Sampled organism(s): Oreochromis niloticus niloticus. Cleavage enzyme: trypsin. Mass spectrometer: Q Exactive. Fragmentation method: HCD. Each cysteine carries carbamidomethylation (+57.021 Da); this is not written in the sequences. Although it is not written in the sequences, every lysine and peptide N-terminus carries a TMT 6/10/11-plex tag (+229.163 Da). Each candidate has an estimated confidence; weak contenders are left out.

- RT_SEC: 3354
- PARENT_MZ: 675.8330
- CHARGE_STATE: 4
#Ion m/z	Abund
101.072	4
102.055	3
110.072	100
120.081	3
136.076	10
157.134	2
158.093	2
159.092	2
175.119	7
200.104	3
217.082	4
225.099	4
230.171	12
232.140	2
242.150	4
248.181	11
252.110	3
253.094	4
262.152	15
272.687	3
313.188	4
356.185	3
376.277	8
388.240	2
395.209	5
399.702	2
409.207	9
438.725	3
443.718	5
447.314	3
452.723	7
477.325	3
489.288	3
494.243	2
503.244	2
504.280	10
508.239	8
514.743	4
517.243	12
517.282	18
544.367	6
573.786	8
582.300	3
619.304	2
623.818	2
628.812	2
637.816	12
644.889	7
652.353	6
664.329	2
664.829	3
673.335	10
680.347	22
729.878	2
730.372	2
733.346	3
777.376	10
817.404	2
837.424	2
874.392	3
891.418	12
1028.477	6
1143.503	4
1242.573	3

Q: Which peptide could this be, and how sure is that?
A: GTEYHSELQAIVDHNTGDLESR, probability 99%

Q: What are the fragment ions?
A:
101.072  imm. Q
102.055  imm. E
110.072  imm. H
136.076  imm. Y
158.093  y1-NH3
175.119  y1
200.104  int(QA)
217.082  int(SE)
225.099  int(HS)
230.171  tag ion
242.150  int(LQ)
252.110  int(HN)
253.094  int(DH)
262.152  y2
313.188  int(LQA)
388.240  b2
409.207  b5²⁺
443.718  b6-H2O²⁺
452.723  b6²⁺
489.288  a3
504.280  y4
508.239  b7-H2O²⁺
514.743  y9²⁺
517.243  b7²⁺
517.282  b3
573.786  b8²⁺
619.304  y5
628.812  b9-H2O²⁺
637.816  b9²⁺
652.353  a4
664.329  b10-H2O²⁺
664.829  b10-H2O²⁺ iso1
673.335  b10²⁺
680.347  b4
729.878  b11²⁺
777.376  y7
817.404  b5
874.392  y8-NH3
891.418  y8
1028.477  y9
1143.503  y10
1242.573  y11

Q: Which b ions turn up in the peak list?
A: b2, b3, b4, b5, b6, b7, b8, b9, b10 and b11.

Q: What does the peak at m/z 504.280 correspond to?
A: m/z 504.280 = y4; the last 4 residues (LESR), charge 1+.

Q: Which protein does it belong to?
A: Apolipoprotein Eb (apoeb, I3KGU8), residues 132 to 153; number of other genes with the same peptide: 1.